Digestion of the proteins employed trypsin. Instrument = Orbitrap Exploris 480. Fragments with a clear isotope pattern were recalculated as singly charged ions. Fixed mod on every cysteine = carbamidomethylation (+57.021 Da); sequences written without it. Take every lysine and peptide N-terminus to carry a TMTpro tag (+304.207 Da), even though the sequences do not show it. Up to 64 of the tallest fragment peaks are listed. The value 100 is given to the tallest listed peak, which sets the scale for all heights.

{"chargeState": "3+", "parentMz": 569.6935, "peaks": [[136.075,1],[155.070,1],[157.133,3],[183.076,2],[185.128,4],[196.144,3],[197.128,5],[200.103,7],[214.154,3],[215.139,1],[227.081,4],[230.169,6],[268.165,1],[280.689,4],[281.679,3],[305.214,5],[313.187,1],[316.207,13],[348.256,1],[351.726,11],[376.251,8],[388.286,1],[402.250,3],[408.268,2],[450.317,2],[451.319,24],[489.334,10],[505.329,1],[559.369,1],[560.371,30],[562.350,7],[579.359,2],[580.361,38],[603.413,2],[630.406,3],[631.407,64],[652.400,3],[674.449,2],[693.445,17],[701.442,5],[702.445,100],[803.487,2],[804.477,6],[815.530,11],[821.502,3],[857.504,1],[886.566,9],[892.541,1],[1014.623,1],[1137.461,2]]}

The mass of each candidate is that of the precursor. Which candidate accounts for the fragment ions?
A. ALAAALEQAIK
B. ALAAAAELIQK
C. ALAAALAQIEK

Choice C, ALAAALAQIEK.

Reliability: 99%
Fragment annotation:
ion	m/z
internal LA-CO	157.133
internal LA	185.128
internal AQ	200.103
y2-H2O 2+	281.679
cleaved tag	305.214
internal LAQ	313.187
a1	348.256
b1	376.251
y4-H2O 2+	402.250
y1	451.319
b2	489.334
b3	560.371
y2-H2O	562.350
y2	580.361
a4	603.413
b4	631.407
a5	674.449
y3	693.445
b5	702.445
y4-H2O	803.487
y4-NH3	804.477
b6	815.530
y4	821.502
b7	886.566
y5	892.541
b8	1014.623